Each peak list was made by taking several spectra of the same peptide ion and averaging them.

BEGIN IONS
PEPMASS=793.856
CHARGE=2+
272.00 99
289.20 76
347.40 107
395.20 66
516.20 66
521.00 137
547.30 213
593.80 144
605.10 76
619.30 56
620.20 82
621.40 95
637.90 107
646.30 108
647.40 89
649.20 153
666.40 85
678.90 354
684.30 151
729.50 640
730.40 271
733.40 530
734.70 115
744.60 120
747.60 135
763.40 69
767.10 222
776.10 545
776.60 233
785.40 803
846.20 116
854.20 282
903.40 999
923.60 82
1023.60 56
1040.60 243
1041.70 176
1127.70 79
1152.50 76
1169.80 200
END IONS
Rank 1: TEDNSHGLSVEENR
Probability correct: 99%
Next best: -
Elemental formula: C62H99N21O28
Calculated mass: 1585.6968 Da
Intensity explained: 44%
Cleavages seen: 8 of 13
Protein match: DNA topoisomerase 2 (top2, P08096)
Protein's organism: Schizosaccharomyces pombe
Residues whose order the peaks leave open: T1-E2, S5-H6, G7-L8, V10-E11, N13-R14
Matched peaks: y2 at 289.20 | y9^2 or b10^2 at 521.00 | y4 or b5 at 547.30 | y11^2 at 621.40 | y5 at 646.30 | b6-18 at 666.40 | y12^2 at 678.90 | b6 at 684.30 | y6 at 733.40 | b8 at 854.20 | y8 at 903.40 | y9 or b10 at 1040.60 | y10 at 1127.70 | b11-17 at 1152.50 | b11 at 1169.80

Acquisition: The sample was sourced from Schizosaccharomyces pombe. The data were collected using CID fragmentation. MS2 resolution: low (0.5 m/z tolerance).